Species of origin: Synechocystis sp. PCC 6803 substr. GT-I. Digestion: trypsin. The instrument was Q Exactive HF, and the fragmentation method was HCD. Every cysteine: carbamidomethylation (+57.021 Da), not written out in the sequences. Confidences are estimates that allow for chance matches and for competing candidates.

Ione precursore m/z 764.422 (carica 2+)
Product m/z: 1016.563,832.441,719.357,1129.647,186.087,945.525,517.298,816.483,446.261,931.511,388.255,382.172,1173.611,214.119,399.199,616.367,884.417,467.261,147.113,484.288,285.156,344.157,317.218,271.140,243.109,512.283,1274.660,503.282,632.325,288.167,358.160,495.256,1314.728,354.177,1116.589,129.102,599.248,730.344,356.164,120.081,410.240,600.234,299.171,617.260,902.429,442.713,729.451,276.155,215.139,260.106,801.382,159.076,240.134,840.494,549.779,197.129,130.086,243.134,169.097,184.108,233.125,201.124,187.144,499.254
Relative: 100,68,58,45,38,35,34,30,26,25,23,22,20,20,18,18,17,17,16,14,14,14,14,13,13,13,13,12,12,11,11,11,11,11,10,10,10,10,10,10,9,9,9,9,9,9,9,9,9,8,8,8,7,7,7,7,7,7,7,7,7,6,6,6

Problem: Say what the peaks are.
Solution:
y1+ +K	147.113
y2+ +E	276.155
y4+ +GL	446.261
y5+ +A	517.298
y6+ +V	616.367
y7+ +L	729.451
y8+ +S	816.483
y9+ +E	945.525
y10+ +A	1016.563
y11+ +I	1129.647
y13+ +GQ	1314.728
b3+ +GGV	214.119
b4+ +G	271.140
b5+ +Q	399.199
b6+ +I	512.283
y1-H2O+	129.102
y1-NH3+	130.086
b5-NH3+	382.172
b6-NH3+	495.256
a6+	484.288
int GQ	186.087
int SL	201.124
int LE-CO	215.139
int LE	243.134
int VGQ	285.156
int GQI	299.171

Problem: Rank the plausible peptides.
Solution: GGVGQIAESLVAGLEK
Confidence in the match: high
Further peaks fit a co-eluting peptide: QMLEDIATLTGGQVISEDAGLK (3+, m/z 763.73): b2+ 260.106, y3+ 317.218, y4+ 388.255, y5+ 503.282, b5+ 617.260, y6+ 632.325, y7+ 719.357, b6+ 730.344, b7+ 801.382, y8+ 832.441, b8+ 902.429, y9+ 931.511, y11+ 1116.589, y12+ 1173.611, y13+ 1274.660